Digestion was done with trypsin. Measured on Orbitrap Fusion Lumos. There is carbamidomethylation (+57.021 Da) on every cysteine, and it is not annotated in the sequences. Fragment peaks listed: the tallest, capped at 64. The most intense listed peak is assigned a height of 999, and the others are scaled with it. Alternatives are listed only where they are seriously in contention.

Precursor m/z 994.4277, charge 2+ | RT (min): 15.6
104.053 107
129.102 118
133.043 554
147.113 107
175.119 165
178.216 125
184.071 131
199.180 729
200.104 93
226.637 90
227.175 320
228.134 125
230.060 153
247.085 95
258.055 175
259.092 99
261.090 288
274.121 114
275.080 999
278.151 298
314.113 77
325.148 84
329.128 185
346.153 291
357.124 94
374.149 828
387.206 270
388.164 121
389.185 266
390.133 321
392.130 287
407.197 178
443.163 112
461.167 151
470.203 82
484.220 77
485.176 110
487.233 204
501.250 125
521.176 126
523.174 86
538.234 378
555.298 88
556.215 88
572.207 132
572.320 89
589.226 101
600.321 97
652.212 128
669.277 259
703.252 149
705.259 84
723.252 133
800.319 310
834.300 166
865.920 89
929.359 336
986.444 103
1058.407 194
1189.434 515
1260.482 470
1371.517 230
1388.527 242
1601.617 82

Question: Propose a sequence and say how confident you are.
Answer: LICNVQAMEEMMMEMK - near certain, 99%

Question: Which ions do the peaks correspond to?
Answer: Imm-M (104.053), y1-H2O (129.102), Imm-C(cam) (133.043), y1 (147.113), a2 (199.180), QA internal (200.104), b2 (227.175), VQ internal (228.134), CN-CO internal (247.085), EE internal (259.092), ME internal (261.090), IC internal (274.121), CN internal (275.080), y2 (278.151), CNV internal (374.149), b3 (387.206), ICN internal (388.164), y3-H2O (389.185), MEE internal (390.133), EMM internal (392.130), y3 (407.197), AMEE internal (461.167), b4-NH3 (484.220), ICNV internal (487.233), b4 (501.250), MEEM internal (521.176), EMMM internal (523.174), y4 (538.234), a5 (572.320), b5 (600.321), y5 (669.277), y6 (800.319), y7 (929.359), y8 (1058.407), y9 (1189.434), y10 (1260.482), y11-NH3 (1371.517), y11 (1388.527)

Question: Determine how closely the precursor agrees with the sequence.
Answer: theoretical_mz=994.4280; error=-0.3 ppm.

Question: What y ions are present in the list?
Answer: y1, y2, y3, y4, y5, y6, y7, y8, y9, y10 and y11.

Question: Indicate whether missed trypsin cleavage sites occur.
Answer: No missed sites.

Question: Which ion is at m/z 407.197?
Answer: m/z 407.197 is y3: the last 3 residues (EMK), charge 1+.